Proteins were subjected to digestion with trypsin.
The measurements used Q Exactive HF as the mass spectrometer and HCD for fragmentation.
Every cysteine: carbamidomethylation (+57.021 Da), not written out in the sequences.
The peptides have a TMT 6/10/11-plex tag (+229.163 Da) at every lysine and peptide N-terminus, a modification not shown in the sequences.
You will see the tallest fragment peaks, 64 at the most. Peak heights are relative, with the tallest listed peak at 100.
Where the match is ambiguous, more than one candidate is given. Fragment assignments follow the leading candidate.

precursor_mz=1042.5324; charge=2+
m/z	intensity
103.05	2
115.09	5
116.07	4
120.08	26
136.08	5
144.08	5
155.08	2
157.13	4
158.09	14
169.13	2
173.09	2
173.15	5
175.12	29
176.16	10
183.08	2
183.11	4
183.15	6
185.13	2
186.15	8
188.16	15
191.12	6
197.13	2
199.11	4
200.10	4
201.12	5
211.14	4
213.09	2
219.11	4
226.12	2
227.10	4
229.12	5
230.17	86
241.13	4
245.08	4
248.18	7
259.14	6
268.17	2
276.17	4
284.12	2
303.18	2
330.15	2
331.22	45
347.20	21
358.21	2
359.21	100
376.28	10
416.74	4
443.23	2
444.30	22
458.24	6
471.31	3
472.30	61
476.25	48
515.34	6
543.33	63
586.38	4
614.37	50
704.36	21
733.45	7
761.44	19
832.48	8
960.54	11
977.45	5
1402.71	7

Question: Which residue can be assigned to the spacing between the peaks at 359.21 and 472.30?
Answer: Peak-to-peak difference 113.09; matches leucine or isoleucine (L/I), residue mass 113.08.

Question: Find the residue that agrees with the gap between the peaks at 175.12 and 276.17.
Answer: Observed 101.05, residue mass 101.05, matched to threonine (T).

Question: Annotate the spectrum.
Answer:
175.12 y_1 +R
276.17 y_2 +T
347.20 y_3 +A
476.25 y_4 +E
704.36 y_6 +LD
977.45 y_9 +ASD
359.21 b_1 +E
472.30 b_2 +L
543.33 b_3 +A
614.37 b_4 +A
761.44 b_5 +F
832.48 b_6 +A
960.54 b_7 +Q
158.09 y_1-NH3
259.14 y_2-NH3
458.24 y_4-H2O
331.22 a_1
444.30 a_2
515.34 a_3
586.38 a_4
733.45 a_5
155.08 int AT-H2O
157.13 int LA-CO
173.09 int AT
185.13 int LA
191.12 int AF-CO
200.10 int AQ
201.12 int DL-CO
219.11 int AF
229.12 int DL
245.08 int DE
120.08 immonium F
230.17 tag ion

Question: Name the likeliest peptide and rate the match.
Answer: ELAAFAQFASDLDEATR
Confidence: very strong